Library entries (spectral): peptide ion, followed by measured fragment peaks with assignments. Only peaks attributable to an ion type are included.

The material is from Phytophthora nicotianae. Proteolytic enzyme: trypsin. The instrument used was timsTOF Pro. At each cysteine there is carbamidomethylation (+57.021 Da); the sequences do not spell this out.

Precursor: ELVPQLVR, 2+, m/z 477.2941
342.196 <2> <b3>,
387.278 <7> <y3>,
515.335 <9> <y4>,
595.357 <6> <y5-NH3>,
612.384 <100> <y5>,
711.454 <20> <y6>
Confidence in the match: 99%

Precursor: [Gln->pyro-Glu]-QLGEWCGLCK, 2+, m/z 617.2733
307.146 <10> <y2>,
411.188 <8> <b4>,
477.249 <31> <y4>,
496.209 <12> <y8-H2O++>,
569.276 <10> <a5>,
597.270 <32> <b5>,
637.284 <88> <y5>,
757.293 <4> <b6>,
797.307 <3> <b7-NH3>,
806.337 <9> <y6-NH3>,
814.318 <11> <b7>,
823.361 <100> <y6>,
927.412 <4> <b8>,
952.398 <5> <y7>,
991.409 <5> <y8-H2O>,
1009.429 <22> <y8>
Confidence in the match: 99%

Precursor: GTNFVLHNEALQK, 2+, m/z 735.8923
588.335 <1> <y5>,
632.337 <1> <b6>,
656.857 <2> <y11++>,
707.385 <1> <y12++>,
839.441 <5> <y7>,
952.524 <8> <y8>,
1051.591 <2> <y9>,
1196.593 <3> <b11>,
1198.660 <4> <y10>,
1470.776 <100> <precursor>
Confidence in the match: 99%

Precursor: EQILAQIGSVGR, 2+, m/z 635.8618
258.111 <38> <b2>,
353.185 <24> <b3-H2O>,
418.247 <13> <y4>,
475.270 <21> <y5>,
484.274 <14> <b4>,
588.352 <68> <y6>,
683.365 <10> <b6>,
699.379 <12> <y7-NH3>,
716.409 <84> <y7>,
770.413 <9> <y8-NH3>,
787.448 <100> <y8>,
900.533 <63> <y9>,
1013.614 <39> <y10>
Confidence in the match: 99%

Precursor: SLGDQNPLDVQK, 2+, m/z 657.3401
373.177 <6> <b4>,
374.244 <15> <y3>,
425.243 <6> <int(PLDV)>,
471.257 <6> <y8++>,
489.267 <21> <y4>,
501.229 <7> <b5>,
597.267 <3> <b6-H2O>,
598.254 <7> <b6-NH3>,
602.352 <5> <y5>,
615.270 <13> <b6>,
648.331 <6> <precursor-H2O++>,
681.390 <5> <y6-H2O>,
699.405 <100> <y6>,
813.447 <41> <y7>,
825.414 <4> <b8>,
924.486 <13> <y8-NH3>,
940.434 <3> <b9>,
941.505 <23> <y8>,
1056.534 <7> <y9>,
1096.529 <15> <y10-NH3>,
1113.558 <68> <y10>,
1226.636 <11> <y11>,
1313.680 <76> <precursor>
Confidence in the match: 99%

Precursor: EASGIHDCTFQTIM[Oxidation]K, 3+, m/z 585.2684
294.151 <12> <y2>,
392.204 <13> <y6++>,
407.235 <7> <y3>,
508.281 <48> <y4>,
572.339 <6> <y5-CH4SO>,
618.330 <8> <y5-H2O>,
619.322 <37> <y5-NH3>,
636.341 <76> <y5>,
719.411 <7> <y6-CH4SO>,
733.845 <24> <y12++>,
783.410 <40> <y6>,
852.342 <24> <b8-H2O>,
884.455 <6> <y7>,
953.383 <69> <b9-H2O>,
1100.448 <23> <b10-H2O>,
1296.562 <31> <y10>,
1329.572 <21> <b12-H2O>,
1409.668 <11> <y11>,
1489.718 <14> <y13-CH4SO>,
1553.715 <100> <y13>
Confidence in the match: 99%